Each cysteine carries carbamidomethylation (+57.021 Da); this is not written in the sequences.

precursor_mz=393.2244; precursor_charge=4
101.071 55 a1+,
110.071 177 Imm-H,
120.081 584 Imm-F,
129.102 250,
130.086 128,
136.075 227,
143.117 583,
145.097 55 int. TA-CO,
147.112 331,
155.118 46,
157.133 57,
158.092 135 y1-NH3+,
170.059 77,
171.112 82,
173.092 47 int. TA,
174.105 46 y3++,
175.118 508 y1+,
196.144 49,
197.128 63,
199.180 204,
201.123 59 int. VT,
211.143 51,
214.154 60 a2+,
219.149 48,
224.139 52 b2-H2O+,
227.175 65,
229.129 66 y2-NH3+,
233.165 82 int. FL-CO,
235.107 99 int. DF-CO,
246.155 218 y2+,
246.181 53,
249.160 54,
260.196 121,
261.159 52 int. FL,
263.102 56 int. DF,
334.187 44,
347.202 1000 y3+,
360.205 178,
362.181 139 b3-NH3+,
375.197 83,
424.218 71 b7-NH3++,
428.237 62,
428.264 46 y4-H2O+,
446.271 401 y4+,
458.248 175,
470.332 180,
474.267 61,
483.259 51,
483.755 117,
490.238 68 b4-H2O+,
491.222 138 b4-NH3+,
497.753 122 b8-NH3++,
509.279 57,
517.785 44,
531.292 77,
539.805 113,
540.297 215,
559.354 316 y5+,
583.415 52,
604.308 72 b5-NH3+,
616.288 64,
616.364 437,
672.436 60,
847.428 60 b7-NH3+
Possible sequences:
1) QIHEIKDFLVTAR: 0.90
Theoretical neutral mass: 1568.8675 Da
Intensity explained: 51%
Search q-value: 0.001
Precursor neutral mass: 1568.868 Da

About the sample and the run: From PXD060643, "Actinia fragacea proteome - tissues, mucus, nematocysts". The biological source of the sample is Actinia fragacea. Sample conditions: material: nematocysts; extract: SDT buffer protein extract, trypsin digest. The peptides result from digestion with trypsin. Acquisition instrument: Q Exactive HF.